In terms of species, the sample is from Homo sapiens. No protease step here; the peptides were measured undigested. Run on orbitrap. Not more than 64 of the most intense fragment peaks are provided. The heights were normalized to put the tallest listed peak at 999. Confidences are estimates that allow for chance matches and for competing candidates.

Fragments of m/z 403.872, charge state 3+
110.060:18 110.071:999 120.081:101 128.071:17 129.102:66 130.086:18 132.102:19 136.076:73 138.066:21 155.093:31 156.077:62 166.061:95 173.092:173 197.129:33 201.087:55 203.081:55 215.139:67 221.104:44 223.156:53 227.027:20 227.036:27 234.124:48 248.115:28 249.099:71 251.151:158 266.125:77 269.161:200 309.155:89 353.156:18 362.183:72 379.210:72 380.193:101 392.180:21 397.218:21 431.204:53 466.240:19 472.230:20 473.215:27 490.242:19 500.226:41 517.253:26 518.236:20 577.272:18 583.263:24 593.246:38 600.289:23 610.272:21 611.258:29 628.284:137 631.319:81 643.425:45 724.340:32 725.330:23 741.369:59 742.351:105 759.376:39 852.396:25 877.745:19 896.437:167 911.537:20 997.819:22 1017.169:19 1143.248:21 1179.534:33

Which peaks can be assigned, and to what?
imm(H)	110.071
imm(F)	120.081
y1	132.102
a2	173.092
b2	201.087
y2-H2O	251.151
internal HQ	266.125
y2	269.161
internal HQS	353.156
y3-H2O	379.210
y6++	380.193
y3	397.218
internal IHQS	466.240
internal HQSF	500.226
y5	631.319
y6-H2O	741.369
y6-NH3	742.351
y6	759.376
y7	896.437

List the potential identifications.
AEIHQSFQHL
Certainty: secure, 99%

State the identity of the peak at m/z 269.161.
The ion observed at m/z 269.161 is y2. It represents the last 2 residues (HL), charge 1+.

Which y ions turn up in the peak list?
y1, y2, y3, y5, y6 and y7.